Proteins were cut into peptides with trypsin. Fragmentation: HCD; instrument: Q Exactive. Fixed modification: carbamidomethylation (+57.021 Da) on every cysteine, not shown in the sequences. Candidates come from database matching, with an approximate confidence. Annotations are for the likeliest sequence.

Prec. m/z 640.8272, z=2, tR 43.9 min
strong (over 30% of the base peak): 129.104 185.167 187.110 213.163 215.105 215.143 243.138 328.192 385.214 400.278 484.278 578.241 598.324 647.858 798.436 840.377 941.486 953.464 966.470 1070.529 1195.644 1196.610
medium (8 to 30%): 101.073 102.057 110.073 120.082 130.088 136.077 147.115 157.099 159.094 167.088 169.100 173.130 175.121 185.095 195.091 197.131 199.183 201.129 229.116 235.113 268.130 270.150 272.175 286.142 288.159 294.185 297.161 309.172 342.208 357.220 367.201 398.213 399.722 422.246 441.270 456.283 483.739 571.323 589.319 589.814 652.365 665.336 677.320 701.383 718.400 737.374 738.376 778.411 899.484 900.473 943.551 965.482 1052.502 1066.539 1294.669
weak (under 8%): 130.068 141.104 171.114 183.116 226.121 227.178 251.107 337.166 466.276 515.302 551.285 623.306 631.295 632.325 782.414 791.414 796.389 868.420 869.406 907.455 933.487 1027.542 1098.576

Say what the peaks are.
y1 (175.121) | y5 (578.241) | y7 (840.377) | y8 (953.464) | y9 (1066.539) | b2 (215.105) | b3 (328.192) | a2 (187.110) | immonium E (102.057) | immonium Y (136.077)

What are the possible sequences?
DVIIYVGCGER
Posterior probability: 99%

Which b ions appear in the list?
b2 and b3.

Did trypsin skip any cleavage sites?
No missed cleavages.